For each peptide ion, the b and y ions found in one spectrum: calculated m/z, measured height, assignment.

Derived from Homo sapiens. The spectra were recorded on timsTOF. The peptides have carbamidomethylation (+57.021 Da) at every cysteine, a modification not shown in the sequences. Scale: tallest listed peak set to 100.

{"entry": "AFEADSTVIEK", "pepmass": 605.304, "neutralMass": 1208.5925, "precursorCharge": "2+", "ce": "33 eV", "peaks": [[991.494, 100, "y9"], [676.388, 67, "y6"], [534.219, 55, "b5"], [389.239, 47, "y3"], [348.155, 46, "b3"], [862.452, 44, "y8"], [276.155, 44, "y2"], [488.308, 42, "y4"], [791.415, 18, "y7"], [589.356, 13, "y5"]]}

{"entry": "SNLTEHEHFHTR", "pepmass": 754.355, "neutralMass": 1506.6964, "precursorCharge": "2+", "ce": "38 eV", "peaks": [[545.257, 100, "b5"], [826.395, 96, "y6"], [948.417, 80, "b8"], [963.454, 75, "y7"], [560.294, 27, "y4"]]}

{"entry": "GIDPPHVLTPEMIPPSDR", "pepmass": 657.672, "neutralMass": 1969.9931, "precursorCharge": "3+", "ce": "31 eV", "peaks": [[571.283, 100, "y5"], [474.231, 48, "y4"], [716.373, 38, "b7"], [1287.640, 32, "b12"], [644.324, 30, "b12(2+)"], [521.255, 28, "y9(2+)"], [286.145, 27, "y5(2+)"], [843.438, 25, "y15(2+)"], [377.178, 22, "y3"], [944.451, 21, "y8"], [684.367, 19, "y6"], [930.504, 19, "b9"], [815.408, 18, "y7"], [1400.724, 14, "b13"], [1156.600, 12, "b11"]]}

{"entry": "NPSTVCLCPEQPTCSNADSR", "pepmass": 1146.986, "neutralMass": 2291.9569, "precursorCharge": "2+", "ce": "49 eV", "peaks": [[1286.550, 100, "b11"], [377.178, 94, "y3"], [772.366, 91, "b7"], [562.258, 89, "y5"], [932.396, 86, "b8"], [499.251, 84, "b5"], [448.215, 65, "y4"], [262.151, 64, "y2"], [649.290, 61, "y6"], [400.183, 56, "b4"], [1007.421, 54, "y9"], [1361.575, 54, "y12"], [809.321, 32, "y7"], [1521.606, 27, "y13"], [1634.690, 13, "y14"]]}

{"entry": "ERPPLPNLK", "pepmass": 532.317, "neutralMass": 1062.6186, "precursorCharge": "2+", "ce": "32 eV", "peaks": [[471.293, 100, "y4"], [383.204, 59, "b3"], [778.482, 57, "y7"], [593.341, 51, "b5"], [681.429, 43, "y6"], [690.393, 40, "b6"], [584.377, 38, "y5"], [804.436, 35, "b7"], [917.520, 6, "b8"]]}

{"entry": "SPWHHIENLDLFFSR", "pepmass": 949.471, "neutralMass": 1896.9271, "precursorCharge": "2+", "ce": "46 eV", "peaks": [[645.289, 100, "b5"], [371.171, 99, "b3"], [556.288, 96, "y4"], [758.373, 83, "b6"], [784.399, 73, "y6"], [508.230, 70, "b4"], [1253.652, 46, "y10"], [897.483, 34, "y7"], [1390.711, 29, "y11"], [1011.526, 16, "y8"], [669.372, 12, "y5"]]}

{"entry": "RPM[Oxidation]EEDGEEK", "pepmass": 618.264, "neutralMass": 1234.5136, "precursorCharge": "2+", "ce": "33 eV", "peaks": [[276.155, 100, "y2"], [831.330, 100, "b7"], [659.282, 89, "b5"], [1089.415, 88, "b9"], [774.309, 83, "b6"], [530.239, 82, "b4"], [462.219, 76, "y4"], [405.198, 71, "y3"], [577.246, 71, "y5"], [960.373, 38, "b8"], [706.289, 23, "y6"]]}

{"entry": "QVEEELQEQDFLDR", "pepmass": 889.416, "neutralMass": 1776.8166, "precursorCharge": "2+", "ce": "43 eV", "peaks": [[290.146, 100, "y2"], [615.262, 95, "b5"], [728.346, 92, "b6"], [486.219, 79, "b4"], [550.298, 75, "y4"], [922.427, 69, "y7"], [793.384, 59, "y6"], [1421.654, 50, "y11"], [1113.506, 49, "b9"], [665.325, 40, "y5"], [1050.485, 29, "y8"], [357.177, 27, "b3"], [1163.569, 26, "y9"]]}

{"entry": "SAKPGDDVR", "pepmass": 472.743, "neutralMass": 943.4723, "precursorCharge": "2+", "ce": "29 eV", "peaks": [[658.315, 100, "y6"], [274.187, 45, "y2"], [389.214, 42, "y3"], [770.368, 34, "b8"], [561.263, 33, "y5"], [857.448, 23, "y8"], [441.246, 21, "b5"], [786.410, 18, "y7"]]}

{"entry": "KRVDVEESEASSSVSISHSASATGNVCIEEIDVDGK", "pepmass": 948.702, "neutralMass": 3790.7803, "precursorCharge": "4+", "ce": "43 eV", "peaks": [[1177.541, 100, "y10"], [319.161, 65, "y3"], [533.257, 49, "y5"], [895.942, 48, "b17(2+)"], [775.383, 40, "y7"], [418.230, 36, "y4"], [1017.510, 35, "y9"], [727.410, 34, "b6"], [904.426, 30, "y8"], [1258.597, 25, "b25(2+)"], [1173.064, 22, "b23(2+)"], [589.274, 17, "y10(2+)"], [646.341, 15, "y6"], [889.417, 8, "y17(2+)"]]}

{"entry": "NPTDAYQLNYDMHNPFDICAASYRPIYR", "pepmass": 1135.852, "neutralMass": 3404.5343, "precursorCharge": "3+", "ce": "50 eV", "peaks": [[1295.554, 100, "b11"], [921.951, 92, "y15(2+)"], [628.814, 90, "y10(2+)"], [513.280, 89, "y8(2+)"], [903.421, 85, "b8"], [790.337, 77, "b7"], [1677.696, 70, "b14"], [1017.464, 66, "b9"], [499.215, 62, "b5"], [990.481, 61, "y16(2+)"], [1252.068, 61, "y20(2+)"], [685.356, 60, "y11(2+)"], [662.278, 59, "b6"], [742.869, 57, "y12(2+)"], [864.930, 57, "y14(2+)"], [1056.001, 57, "y17(2+)"], [1372.639, 57, "y22(2+)"], [1075.468, 56, "b18(2+)"], [1597.727, 51, "y26(2+)"]]}